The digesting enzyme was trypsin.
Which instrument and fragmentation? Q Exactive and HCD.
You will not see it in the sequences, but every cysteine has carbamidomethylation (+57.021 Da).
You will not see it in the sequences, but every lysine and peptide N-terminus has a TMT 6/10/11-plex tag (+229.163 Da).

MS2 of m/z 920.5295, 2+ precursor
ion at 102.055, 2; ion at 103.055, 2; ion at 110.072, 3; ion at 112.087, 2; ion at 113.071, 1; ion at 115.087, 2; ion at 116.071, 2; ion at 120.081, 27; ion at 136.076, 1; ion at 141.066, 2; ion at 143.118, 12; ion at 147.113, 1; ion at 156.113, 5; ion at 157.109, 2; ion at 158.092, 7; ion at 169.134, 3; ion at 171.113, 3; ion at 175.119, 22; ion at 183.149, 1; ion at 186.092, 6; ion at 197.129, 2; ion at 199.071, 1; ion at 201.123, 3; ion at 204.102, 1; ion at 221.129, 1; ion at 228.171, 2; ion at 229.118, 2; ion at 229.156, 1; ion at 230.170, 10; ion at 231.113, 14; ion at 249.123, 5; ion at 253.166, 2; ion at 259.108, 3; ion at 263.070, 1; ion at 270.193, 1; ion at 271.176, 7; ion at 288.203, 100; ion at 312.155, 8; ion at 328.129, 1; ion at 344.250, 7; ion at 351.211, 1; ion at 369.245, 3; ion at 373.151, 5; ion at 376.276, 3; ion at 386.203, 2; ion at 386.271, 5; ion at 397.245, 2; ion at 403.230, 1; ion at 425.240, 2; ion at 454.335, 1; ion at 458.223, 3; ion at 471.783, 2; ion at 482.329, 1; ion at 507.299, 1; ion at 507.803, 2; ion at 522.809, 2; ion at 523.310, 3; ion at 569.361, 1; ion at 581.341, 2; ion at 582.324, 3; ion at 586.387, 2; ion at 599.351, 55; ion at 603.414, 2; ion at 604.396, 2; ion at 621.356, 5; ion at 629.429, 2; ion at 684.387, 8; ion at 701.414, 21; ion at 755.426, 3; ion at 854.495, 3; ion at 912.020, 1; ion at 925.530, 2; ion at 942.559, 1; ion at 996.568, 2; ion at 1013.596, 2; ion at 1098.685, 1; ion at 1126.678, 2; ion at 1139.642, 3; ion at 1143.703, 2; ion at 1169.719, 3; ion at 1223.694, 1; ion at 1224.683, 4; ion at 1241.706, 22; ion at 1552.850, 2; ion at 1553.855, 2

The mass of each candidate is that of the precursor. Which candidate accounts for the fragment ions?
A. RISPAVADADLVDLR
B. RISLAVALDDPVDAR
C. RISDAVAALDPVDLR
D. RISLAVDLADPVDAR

Selected: C, RISDAVAALDPVDLR.

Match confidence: almost certain, 99%
Interpreted peaks: 112.087 -> immonium R-NH3 | 143.118 -> int(AV-CO) | 157.109 -> y1-H2O | 158.092 -> y1-NH3 | 169.134 -> int(PV-CO) | 171.113 -> int(AV) | 175.119 -> y1 | 197.129 -> int(PV) | 201.123 -> int(IS) | 229.118 -> int(LD) | 230.170 -> whole tag | 270.193 -> y2-H2O | 271.176 -> y2-NH3 | 288.203 -> y2 | 312.155 -> int(DPV) | 386.203 -> y3-NH3 | 386.271 -> b1 | 403.230 -> y3 | 425.240 -> int(LDPV) | 471.783 -> b7++ | 482.329 -> b2-NH3 | 507.299 -> b8++ | 507.803 -> b8++ isotope | 569.361 -> b3-NH3 | 581.341 -> y5-H2O | 582.324 -> y5-NH3 | 586.387 -> b3 | 599.351 -> y5 | 621.356 -> b10++ | 684.387 -> b4-NH3 | 701.414 -> b4 | 755.426 -> b5-NH3 | 854.495 -> b6-NH3 | 912.020 -> precursor-NH3++ | 925.530 -> b7-NH3 | 942.559 -> b7 | 996.568 -> b8-NH3 | 1013.596 -> b8 | 1098.685 -> a9 | 1126.678 -> b9 | 1139.642 -> y11 | 1223.694 -> b10-H2O | 1224.683 -> b10-NH3 | 1241.706 -> b10 | 1552.850 -> b13 | 1553.855 -> b13 isotope